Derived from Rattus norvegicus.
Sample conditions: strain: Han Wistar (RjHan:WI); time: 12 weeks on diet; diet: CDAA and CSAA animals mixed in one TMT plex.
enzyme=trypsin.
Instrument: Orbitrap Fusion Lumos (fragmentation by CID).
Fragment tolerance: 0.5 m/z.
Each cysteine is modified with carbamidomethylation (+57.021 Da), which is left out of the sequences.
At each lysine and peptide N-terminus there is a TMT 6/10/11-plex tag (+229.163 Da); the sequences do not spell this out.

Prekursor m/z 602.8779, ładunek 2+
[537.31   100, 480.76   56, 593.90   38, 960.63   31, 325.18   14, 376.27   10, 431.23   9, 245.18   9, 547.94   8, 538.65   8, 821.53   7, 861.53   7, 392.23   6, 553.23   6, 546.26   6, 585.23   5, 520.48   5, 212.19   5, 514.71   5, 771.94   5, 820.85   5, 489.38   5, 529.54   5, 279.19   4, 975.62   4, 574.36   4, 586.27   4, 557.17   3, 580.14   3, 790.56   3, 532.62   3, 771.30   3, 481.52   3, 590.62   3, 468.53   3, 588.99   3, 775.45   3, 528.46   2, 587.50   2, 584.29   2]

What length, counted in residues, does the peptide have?
The peptide has 9 residues.

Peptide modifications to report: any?
No, none to report.

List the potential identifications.
LYNAVAVLL
Probability correct: 99%
Alternative assignments: nothing close

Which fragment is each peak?
245.18 is y2; 790.56 is b5; 861.53 is b6; 960.63 is b7; 593.90 is parent-H2O++